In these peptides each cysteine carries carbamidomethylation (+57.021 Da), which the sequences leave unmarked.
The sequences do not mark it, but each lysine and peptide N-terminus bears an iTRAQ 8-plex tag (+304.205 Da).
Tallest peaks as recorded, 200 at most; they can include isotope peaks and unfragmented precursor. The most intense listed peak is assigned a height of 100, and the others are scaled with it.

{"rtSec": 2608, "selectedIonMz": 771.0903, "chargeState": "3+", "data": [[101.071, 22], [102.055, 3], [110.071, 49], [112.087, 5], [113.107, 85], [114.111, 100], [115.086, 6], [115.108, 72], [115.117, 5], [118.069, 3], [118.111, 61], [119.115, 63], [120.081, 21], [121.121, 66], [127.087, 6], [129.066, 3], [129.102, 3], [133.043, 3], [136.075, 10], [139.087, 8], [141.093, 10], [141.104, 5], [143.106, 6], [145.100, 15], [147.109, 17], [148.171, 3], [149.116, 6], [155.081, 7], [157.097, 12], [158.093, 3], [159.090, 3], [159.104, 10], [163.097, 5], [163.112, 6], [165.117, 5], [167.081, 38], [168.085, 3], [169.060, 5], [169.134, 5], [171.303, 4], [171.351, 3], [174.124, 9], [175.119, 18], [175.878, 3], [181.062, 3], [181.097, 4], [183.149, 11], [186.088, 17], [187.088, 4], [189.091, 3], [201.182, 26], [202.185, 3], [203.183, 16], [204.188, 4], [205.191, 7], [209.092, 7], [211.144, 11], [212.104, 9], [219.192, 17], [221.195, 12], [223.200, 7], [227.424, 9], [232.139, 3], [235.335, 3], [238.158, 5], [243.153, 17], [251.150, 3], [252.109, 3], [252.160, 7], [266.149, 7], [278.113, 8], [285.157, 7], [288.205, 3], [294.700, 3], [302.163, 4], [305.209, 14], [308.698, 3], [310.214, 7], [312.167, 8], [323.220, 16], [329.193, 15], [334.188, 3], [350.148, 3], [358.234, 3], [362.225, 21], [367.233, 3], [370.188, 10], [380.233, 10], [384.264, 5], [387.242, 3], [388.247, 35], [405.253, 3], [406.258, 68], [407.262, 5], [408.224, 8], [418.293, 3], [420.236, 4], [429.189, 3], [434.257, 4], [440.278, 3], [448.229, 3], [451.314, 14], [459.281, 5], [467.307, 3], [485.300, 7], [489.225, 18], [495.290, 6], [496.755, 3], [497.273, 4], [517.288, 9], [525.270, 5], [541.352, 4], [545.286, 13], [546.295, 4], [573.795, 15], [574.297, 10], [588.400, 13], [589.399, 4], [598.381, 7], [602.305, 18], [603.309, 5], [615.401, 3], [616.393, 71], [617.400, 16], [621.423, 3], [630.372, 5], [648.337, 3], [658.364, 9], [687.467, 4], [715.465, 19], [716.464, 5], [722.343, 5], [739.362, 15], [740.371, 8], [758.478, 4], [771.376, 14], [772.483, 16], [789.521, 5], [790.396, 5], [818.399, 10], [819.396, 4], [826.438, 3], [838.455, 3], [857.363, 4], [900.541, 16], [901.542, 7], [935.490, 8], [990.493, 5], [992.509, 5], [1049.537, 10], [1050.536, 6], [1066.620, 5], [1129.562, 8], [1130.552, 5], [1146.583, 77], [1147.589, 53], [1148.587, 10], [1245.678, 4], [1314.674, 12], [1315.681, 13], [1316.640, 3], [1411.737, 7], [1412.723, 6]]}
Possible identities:
1. TPIVGQPS[Dehydrated]VPGGPVHLCPGR (confidence 90%)
Mods: dehydration on S8
Monoisotopic mass: 2310.2574 Da
Intensity explained: 68%
Identified fragments: 101.071 imm(Q), 110.071 imm(H), 112.087 imm(R-NH3), 113.107 reporter, 114.111 reporter, 115.108 reporter, 115.117 reporter, 118.111 reporter, 119.115 reporter, 121.121 reporter, 127.087 internal-PG-CO, 129.102 internal-VG-CO, 133.043 imm(C(cam)), 139.087 internal-PS[Dehydrated]-CO, 155.081 internal-PG, 157.097 internal-VG, 158.093 y1-NH3, 167.081 internal-PS[Dehydrated], 168.085 internal-PS[Dehydrated] iso1, 175.119 y1, 183.149 internal-PI-CO, 186.088 internal-GQ, 211.144 internal-PI, 212.104 internal-PGG, 232.139 y2, 251.150 internal-HL, 266.149 internal-PS[Dehydrated]V, 285.157 internal-VGQ, 310.214 internal-PIV, 312.167 y3-NH3, 329.193 y3, 334.188 internal-PVH, 367.233 internal-PIVG, 370.188 y6²⁺, 406.258 b1, 407.262 b1 iso1, 408.224 internal-PGGPV, 485.300 b2-H2O, 489.225 y4, 495.290 internal-PIVGQ, 496.755 y9²⁺, 525.270 y10²⁺, 545.286 internal-PGGPVH, 573.795 y11²⁺, 574.297 y11²⁺ iso1, 588.400 a3, 589.399 a3 iso1, 598.381 b3-H2O, 602.305 y5, 603.309 y5 iso1, 616.393 b3, 617.400 b3 iso1, 687.467 a4, 715.465 b4, 716.464 b4 iso1, 722.343 y6-NH3, 739.362 y6, 740.371 y6 iso1, 790.396 y16-NH3²⁺, 900.541 b6, 901.542 b6 iso1, 935.490 y8, 992.509 y9, 1049.537 y10, 1050.536 y10 iso1, 1066.620 b8, 1129.562 y11-NH3, 1146.583 y11, 1147.589 y11 iso1, 1148.587 y11 iso2, 1314.674 y13, 1315.681 y13 iso1, 1411.737 y14

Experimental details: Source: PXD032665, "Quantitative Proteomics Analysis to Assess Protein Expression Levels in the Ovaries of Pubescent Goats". Taxon: Capra hircus. Conditions of this sample: strain: Anhui white goat; material: ovary; itraq mix: prepubertal and pubertal ovaries. Proteins were subjected to digestion with trypsin. Measurements were performed with Q Exactive HF as the instrument.